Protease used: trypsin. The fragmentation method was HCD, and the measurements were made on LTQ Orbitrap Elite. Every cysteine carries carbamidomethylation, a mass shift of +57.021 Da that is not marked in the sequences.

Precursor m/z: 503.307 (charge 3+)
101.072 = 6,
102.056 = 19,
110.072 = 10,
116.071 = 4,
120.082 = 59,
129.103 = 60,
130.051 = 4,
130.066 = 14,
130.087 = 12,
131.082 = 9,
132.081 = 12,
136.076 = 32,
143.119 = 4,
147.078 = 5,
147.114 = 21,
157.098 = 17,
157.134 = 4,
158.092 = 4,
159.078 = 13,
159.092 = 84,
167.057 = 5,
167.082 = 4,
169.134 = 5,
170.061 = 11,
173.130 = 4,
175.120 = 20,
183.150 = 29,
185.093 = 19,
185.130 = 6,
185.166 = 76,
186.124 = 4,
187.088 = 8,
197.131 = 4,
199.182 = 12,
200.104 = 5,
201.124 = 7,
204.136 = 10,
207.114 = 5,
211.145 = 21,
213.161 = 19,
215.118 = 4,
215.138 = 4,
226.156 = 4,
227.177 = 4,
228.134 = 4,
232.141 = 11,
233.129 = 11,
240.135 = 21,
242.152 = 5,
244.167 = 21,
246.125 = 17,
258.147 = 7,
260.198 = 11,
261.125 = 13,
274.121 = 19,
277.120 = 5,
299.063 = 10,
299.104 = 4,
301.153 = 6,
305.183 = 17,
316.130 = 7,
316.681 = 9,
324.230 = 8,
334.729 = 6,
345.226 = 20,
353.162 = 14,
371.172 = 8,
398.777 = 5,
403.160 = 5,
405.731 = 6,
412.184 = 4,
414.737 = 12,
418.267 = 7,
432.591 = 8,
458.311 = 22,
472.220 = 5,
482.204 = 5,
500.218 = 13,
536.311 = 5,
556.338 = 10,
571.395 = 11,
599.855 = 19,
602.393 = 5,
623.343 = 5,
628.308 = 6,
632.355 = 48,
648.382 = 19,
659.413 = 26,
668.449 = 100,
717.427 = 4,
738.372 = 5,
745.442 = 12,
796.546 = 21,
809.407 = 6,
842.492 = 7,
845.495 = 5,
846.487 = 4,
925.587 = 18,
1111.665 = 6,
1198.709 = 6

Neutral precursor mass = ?
The value is 1506.899 Da, the product of (m/z − 1.00728) and 3.

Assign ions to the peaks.
y1+ +R at 175.120 | y2+ +G at 232.141 | y3+ +I at 345.226 | y4+ +I at 458.311 | y5+ +I at 571.395 | y6+ +P at 668.449 | y6++ at 334.729 | y7+ +K at 796.546 | y7++ at 398.777 | y8+ +E at 925.587 | y9+ +W at 1111.665 | y9++ at 556.338 | y10+ +S at 1198.709 | y10++ at 599.855 | y11++ +P at 648.382 | y11+++ at 432.591 | b2+ +IV at 213.161 | y1-NH3+ at 158.092 | y2-NH3+ at 215.118 | a2+ at 185.166 | internal PII at 324.230 | internal PSW-H2O at 353.162 | internal PSW at 371.172 | internal PSWE at 500.218 | internal PSWEK at 628.308 | imm E at 102.056 | imm W at 159.092

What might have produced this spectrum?
IVPSWEKPIIIGR
How sure: 99%